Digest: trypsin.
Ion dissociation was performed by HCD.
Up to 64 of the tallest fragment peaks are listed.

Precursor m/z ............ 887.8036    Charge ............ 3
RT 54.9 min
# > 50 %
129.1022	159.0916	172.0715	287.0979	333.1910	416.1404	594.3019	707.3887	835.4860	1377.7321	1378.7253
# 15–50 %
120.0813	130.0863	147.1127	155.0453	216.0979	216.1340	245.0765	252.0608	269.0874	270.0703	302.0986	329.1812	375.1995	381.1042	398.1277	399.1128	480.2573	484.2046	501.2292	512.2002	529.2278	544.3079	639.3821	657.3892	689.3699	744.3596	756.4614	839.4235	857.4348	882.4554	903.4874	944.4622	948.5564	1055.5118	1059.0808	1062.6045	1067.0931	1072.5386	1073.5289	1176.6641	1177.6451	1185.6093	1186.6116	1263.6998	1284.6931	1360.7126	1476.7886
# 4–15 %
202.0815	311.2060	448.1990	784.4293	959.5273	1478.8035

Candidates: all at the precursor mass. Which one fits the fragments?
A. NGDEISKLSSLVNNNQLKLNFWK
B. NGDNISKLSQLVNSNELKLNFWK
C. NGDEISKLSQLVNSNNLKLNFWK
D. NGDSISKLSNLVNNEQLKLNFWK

Which one? C, NGDEISKLSQLVNSNNLKLNFWK. Match counts for b and y ions: 16 for A, 10 for B, 25 for C and 10 for D.

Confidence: 0.99
Peak identities: y1 (147.11); y2 (333.19); y3 (480.26); y4 (594.30); y5 (707.39); y6 (835.49); y7 (948.56); y8 (1062.60); y9 (1176.66); y10 (1263.70); y11 (1377.73); y11^2+ (689.37); y12 (1476.79); y16^2+ (959.53); y18^2+ (1067.09); b2 (172.07); b3 (287.10); b4 (416.14); b5 (529.23); b7 (744.36); b8 (857.43); b9 (944.46); b10 (1072.54); b11 (1185.61); b12 (1284.69); y1-18 (129.10); y1-17 (130.09); y11-17 (1360.71); b2-17 (155.05); b3-18 (269.09); b3-17 (270.07); b4-18 (398.13); b4-17 (399.11); b5-17 (512.20); b8-18 (839.42); b10-17 (1055.51); a5 (501.23); internal NS (202.08); internal SQ (216.10); internal SK (216.13); internal DE (245.08); internal GDE (302.10); internal LSQ (329.18); internal LNF (375.20); internal NFW (448.20); Imm-F (120.08); Imm-W (159.09); b11 M+1 (1186.61); y11 M+1 (1378.73)